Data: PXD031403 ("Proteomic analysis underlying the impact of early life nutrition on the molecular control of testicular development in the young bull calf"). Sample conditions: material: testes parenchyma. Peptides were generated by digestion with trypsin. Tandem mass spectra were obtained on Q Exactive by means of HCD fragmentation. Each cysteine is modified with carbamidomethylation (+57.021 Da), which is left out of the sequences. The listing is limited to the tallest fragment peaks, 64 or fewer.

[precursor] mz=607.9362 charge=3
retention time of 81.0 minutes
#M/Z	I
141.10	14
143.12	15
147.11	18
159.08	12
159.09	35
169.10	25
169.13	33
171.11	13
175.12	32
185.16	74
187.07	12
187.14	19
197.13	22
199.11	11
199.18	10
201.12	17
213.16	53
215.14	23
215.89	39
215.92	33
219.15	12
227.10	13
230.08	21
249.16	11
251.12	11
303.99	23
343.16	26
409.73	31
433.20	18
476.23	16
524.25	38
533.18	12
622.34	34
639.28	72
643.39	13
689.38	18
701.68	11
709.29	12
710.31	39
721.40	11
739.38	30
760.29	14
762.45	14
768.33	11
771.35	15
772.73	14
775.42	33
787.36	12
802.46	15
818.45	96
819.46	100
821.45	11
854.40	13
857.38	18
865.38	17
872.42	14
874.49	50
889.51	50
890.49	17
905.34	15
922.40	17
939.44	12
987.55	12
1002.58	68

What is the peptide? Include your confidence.
VPWMEQEGPEYWDR
Confidence in the match: 99%

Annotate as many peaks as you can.
ion	m/z
imm(W)	159.09
a2	169.13
y1	175.12
b2	197.13
y6(2+)	433.20
y3	476.23
y4	639.28
y5	768.33
b6	771.35
y6	865.38
y7	922.40

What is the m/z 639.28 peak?
m/z 639.28 is identified as y4, representing the last 4 residues (YWDR), charge 1+.

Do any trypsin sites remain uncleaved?
Count: 0.